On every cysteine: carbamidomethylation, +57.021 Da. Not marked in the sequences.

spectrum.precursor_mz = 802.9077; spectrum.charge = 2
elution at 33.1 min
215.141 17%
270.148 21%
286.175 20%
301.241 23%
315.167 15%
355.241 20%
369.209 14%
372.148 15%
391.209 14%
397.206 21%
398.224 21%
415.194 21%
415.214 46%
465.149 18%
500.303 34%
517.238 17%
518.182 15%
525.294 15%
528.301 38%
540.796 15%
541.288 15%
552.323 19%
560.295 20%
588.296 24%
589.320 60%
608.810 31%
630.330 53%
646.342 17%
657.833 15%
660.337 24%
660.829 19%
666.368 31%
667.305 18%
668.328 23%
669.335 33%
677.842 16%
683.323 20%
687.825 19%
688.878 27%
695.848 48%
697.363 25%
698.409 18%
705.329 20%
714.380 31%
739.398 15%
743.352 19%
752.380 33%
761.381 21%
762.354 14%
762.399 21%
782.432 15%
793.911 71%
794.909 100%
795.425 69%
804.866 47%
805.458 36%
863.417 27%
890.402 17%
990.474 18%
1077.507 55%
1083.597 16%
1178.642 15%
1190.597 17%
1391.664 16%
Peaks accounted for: 630.330: y5; 761.381: y6 +M; 990.474: y8 +QT; 1077.507: y9 +S; 1190.597: y10 +L; 660.337: y11++ +E; 695.848: y12++ +A; 752.380: y13++ +I; 215.141: b2 +TI; 286.175: b3 +A; 415.214: b4 +E; 528.301: b5 +L; 541.288: y4-H2O; 397.206: b4-H2O; 500.303: a5; 793.911: p-H2O++
Shortlist: {"TIAELSQTMAQFHK": "99%"}
Error: -1.2 ppm

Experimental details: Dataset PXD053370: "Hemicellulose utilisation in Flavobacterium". Source species: Flavobacterium sp. F52. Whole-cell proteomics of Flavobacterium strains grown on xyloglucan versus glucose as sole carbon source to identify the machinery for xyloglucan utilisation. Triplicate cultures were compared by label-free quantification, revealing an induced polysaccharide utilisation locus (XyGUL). Experimental condition: strain: DSM2064 (UW101); material: whole cells; medium: minimal A medium with glucose. Digestion of the proteins employed trypsin. Analysis was carried out on Orbitrap Fusion.